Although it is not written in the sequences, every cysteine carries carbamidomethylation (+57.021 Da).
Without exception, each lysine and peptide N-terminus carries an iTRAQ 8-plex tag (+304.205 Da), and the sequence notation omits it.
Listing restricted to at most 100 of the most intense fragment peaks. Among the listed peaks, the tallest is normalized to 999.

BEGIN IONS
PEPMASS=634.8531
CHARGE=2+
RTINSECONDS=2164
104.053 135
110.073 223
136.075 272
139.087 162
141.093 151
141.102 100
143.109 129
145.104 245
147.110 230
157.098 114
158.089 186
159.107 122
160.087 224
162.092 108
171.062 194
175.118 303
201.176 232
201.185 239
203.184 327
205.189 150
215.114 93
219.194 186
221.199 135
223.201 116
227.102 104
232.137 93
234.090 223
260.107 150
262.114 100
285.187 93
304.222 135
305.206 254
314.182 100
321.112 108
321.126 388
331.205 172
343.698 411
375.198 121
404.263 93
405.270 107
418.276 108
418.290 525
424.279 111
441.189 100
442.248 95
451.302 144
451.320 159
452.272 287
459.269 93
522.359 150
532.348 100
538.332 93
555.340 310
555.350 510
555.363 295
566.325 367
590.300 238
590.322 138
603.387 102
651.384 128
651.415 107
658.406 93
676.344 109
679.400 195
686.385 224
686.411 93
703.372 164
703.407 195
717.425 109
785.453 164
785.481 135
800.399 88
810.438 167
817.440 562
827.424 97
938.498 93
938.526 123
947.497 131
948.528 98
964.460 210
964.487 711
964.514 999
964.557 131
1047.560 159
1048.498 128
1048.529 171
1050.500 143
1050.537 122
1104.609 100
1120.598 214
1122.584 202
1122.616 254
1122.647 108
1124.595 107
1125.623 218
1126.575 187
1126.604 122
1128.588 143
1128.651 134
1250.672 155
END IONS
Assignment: FNLMQVGR, 0.99
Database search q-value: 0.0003; Source protein: GTPase-activating protein and VPS9 domain-containing protein 1 (Gapvd1, Q6PAR5); Measured neutral mass: 1267.692 Da; Stretches of unproven order: none
Peak labels:
- y1, 175.118
- y2, 232.137
- y3, 331.205
- y4, 459.269
- y5, 590.300
- y6, 703.372
- y7, 817.440
- b1, 452.272
- b2, 566.325
- b3, 679.400
- b4, 810.438
- b5, 938.498
- y1-NH3, 158.089
- y2-NH3, 215.114
- y3-NH3, 314.182
- y7-NH3, 800.399
- a1, 424.279
- a2, 538.332
- a3, 651.415
- imm. M, 104.053

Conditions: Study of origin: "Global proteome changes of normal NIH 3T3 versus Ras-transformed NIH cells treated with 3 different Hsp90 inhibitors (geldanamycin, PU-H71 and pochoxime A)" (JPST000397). Organism of origin: Mus musculus. Sample conditions: material: cultured fibroblast cells; time: 24 h treatment; medium: DMEM with 10% fetal bovine serum; mixed in run: normal NIH-3T3 and Ras-transformed NIH-3T3 cells treated with vehicle (DMSO), geldanamycin, PU-H71 or pochoxime A. Digestion enzyme: trypsin. Tandem mass spectra were obtained on TripleTOF 5600.